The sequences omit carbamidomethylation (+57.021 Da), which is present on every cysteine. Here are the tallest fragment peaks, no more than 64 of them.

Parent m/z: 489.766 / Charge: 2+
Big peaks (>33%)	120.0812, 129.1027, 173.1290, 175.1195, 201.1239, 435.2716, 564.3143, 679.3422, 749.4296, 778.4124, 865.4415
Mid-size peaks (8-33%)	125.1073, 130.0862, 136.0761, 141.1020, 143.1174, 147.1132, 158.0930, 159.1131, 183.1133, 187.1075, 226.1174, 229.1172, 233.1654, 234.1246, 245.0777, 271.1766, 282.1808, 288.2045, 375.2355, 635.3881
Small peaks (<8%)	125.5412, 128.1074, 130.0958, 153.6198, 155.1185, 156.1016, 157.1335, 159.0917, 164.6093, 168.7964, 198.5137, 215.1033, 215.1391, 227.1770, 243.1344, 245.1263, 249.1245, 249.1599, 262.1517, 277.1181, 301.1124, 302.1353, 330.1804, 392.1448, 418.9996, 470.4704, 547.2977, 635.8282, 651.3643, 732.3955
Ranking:
- LSVDEFLR - 99%
Mods: none
Theoretical neutral mass: 977.5182 Da
Intensity explained: 66%
Backbone bonds with an ion: 7 of 7
Measured neutral mass: 977.517 Da
Order not shown by the fragments: none
Fragment annotation:
- 175.1195: y1
- 288.2045: y2
- 435.2716: y3
- 564.3143: y4
- 679.3422: y5
- 778.4124: y6
- 865.4415: y7
- 201.1239: b2
- 158.0930: y1-NH3
- 271.1766: y2-NH3
- 183.1133: b2-H2O
- 282.1808: b3-H2O
- 173.1290: a2
- 159.1131: internal SV-CO
- 187.1075: internal SV
- 215.1033: internal VD
- 245.0777: internal DE
- 249.1245: internal EF-CO
- 277.1181: internal EF
- 302.1353: internal SVD
- 392.1448: internal DEF
- 120.0812: imm(F)

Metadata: Sample conditions: organism: Clostridium kluyveri-dominated enrichment culture; material: cell pellet; medium: mineral medium. Proteins were subjected to digestion with trypsin. Instrument: Q Exactive; fragmentation: HCD.